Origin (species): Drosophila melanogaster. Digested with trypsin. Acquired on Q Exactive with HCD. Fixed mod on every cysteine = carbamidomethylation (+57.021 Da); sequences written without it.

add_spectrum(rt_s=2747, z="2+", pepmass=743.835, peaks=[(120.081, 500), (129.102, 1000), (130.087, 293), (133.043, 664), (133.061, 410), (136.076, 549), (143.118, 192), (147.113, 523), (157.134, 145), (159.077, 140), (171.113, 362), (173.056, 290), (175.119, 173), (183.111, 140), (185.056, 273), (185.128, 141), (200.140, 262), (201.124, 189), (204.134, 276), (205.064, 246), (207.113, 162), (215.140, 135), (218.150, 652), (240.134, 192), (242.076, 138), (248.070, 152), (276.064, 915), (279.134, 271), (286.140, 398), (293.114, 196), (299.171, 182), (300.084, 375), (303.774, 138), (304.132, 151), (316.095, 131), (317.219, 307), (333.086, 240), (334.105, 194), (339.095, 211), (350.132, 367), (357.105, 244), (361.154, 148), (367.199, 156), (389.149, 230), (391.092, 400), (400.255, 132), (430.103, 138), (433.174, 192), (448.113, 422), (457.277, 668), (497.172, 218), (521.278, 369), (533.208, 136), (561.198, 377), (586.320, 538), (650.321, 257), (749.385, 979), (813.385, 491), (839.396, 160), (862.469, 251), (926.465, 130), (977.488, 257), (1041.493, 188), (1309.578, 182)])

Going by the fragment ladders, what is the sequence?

The precursor, m/z 743.835 with charge state 2+, has neutral mass 1485.655 Da.

y series, C-terminal residue first, counted from water plus a proton (19.018):
y1 147.113: +128.095 = K
y2 218.150: +71.037 = A
y3 317.219: +99.069 = V
y5 521.278: +204.059 = a gap, perhaps G + M(+15.99)
y6 650.321: +129.043 = E
y7 813.385: +163.064 = Y
y8 926.465: +113.080 = L/I
y9 1041.493: +115.028 = D
MH+ minus the last y ion: 445.17 = a gap of unknown composition

For the b series, read from the N-terminus and start from a proton (1.007):
b2 171.113: +170.106 = a gap, perhaps A + V, or G + L/I
b3 286.140: +115.027 = D
b5 561.198: +275.058 = a gap, perhaps C(+57.02) + D

Between the cleavages of b 286.140 and y 1041.493, by the precursor mass: 160.04 = C(+57.02)

The steps fix <gap 170.106>DCDLYE<gap 204.059>VAK, where a mass stands for residues that they leave open. Read L as L or I.

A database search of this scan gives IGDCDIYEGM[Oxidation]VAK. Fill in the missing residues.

IG weighs 170.106, for the gap of 170.106.
GM[Oxidation] weighs 204.057, for the gap of 204.059.
Its calculated mass is 1485.648 Da, and the precursor gives 1485.655.

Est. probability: 90%
Peak labels: 129.102 [y1-H2O]; 749.385 [y7-CH4SO]; 457.277 [y5-CH4SO]; 133.043 [imm(C(cam))]; 218.150 [y2]; 136.076 [imm(Y)]; 586.320 [y6-CH4SO]; 147.113 [y1]; 813.385 [y7]; 448.113 [int(GDCD)]; 391.092 [int(DCD)]; 286.140 [b3]; 561.198 [b5]; 521.278 [y5]; 350.132 [int(YEG)]; 171.113 [b2]; 317.219 [y3]; 130.087 [y1-NH3]; 200.140 [y2-H2O]; 650.321 [y6]; 977.488 [y9-CH4SO]; 862.469 [y8-CH4SO]; 333.086 [int(GDC)]; 389.149 [int(CDI)]; 497.172 [int(YEGM[Oxidation])]; 334.105 [int(EGM[Oxidation])]; 143.118 [a2]; 433.174 [int(EGM[Oxidation]V)]; 201.124 [y2-NH3]; 1041.493 [y9]; 1309.578 [y12-CH4SO]; 304.132 [int(GM[Oxidation]V)]; 400.255 [y4-CH4SO]; 316.095 [int(EGM[Oxidation]-H2O)]; 926.465 [y8]